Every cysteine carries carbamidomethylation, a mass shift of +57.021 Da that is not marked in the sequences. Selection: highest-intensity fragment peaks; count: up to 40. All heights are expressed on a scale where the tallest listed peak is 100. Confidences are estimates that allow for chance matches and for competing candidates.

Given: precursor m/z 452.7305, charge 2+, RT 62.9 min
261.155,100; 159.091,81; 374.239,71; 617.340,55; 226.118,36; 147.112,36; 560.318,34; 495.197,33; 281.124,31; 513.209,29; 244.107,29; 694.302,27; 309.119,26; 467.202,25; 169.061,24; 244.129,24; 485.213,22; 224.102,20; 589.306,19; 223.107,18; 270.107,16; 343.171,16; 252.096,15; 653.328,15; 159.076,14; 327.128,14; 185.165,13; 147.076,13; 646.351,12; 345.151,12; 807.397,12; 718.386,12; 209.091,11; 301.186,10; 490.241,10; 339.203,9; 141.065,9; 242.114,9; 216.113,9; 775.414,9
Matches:
* EGTGWLNK	secure, 99%
Chemical formula: C40H61N11O13
Mass error: +1.6 ppm
Explained intensity: 57%
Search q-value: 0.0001
Precursor neutral mass: 903.446 Da
Residues whose order the peaks leave open: none
Annotated peaks: 147.112 y(1) | 159.076 a(2) | 159.091 Imm-W | 169.061 b(2)-H2O | 216.113 int GW-CO | 244.107 int GW | 244.129 y(2)-NH3 | 261.155 y(2) | 270.107 b(3)-H2O | 327.128 b(4)-H2O | 374.239 y(3) | 513.209 b(5)-H2O | 560.318 y(4) | 617.340 y(5) | 718.386 y(6) | 775.414 y(7)

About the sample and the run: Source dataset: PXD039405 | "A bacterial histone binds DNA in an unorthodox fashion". The sample: organism: Bdellovibrio bacteriovorus; material: cells; extract: whole cell extract; method: Q Exactive, HCD, 120 min gradient. The protein sample was treated with trypsin for digestion. Fragmentation | HCD.